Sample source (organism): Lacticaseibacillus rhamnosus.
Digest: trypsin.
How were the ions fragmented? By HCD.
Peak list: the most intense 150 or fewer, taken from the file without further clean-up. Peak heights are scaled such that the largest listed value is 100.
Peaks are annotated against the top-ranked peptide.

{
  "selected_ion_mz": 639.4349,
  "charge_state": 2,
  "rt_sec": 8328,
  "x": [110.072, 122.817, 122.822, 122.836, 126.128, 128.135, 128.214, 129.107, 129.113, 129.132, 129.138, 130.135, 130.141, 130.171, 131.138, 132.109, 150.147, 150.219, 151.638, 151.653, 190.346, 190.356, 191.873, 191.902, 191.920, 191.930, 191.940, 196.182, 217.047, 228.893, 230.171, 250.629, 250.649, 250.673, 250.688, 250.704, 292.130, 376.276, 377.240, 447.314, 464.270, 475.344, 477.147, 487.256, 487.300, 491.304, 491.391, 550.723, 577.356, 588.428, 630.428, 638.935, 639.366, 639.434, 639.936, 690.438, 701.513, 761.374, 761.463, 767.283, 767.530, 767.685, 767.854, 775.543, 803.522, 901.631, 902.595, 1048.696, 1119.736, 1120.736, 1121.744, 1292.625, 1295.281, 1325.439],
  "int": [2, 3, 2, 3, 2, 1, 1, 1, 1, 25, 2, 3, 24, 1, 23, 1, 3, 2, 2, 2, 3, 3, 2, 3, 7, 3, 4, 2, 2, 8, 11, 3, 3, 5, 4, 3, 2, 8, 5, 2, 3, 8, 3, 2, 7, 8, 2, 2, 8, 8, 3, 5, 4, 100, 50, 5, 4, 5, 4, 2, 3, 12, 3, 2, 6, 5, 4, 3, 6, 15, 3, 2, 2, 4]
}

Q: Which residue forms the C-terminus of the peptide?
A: Lysine, symbol K.

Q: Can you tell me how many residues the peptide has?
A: Peptide length = 7 residues.

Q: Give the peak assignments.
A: 376.276 -> y1, 475.344 -> y2, 588.428 -> y3, 701.513 -> y4, 901.631 -> y6, 377.240 -> b1, 464.270 -> b2, 577.356 -> b3, 690.438 -> b4, 803.522 -> b5, 902.595 -> b6, 630.428 -> precursor-H2O++, 639.434 -> precursor++, 230.171 -> tag ion, 126.128 -> reporter ion, 128.135 -> reporter ion, 129.132 -> reporter ion, 129.138 -> reporter ion, 130.135 -> reporter ion, 130.141 -> reporter ion, 131.138 -> reporter ion, 639.936 -> precursor++ isotope

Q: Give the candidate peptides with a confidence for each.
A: [+229.1629]-FSLIIVK[+229.1629] 0.99

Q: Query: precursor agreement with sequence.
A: The computed m/z is 639.4335; the error is therefore +2.2 ppm.

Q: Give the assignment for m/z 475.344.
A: m/z 475.344 is identified as y2, representing the last 2 residues (VK), charge 1+.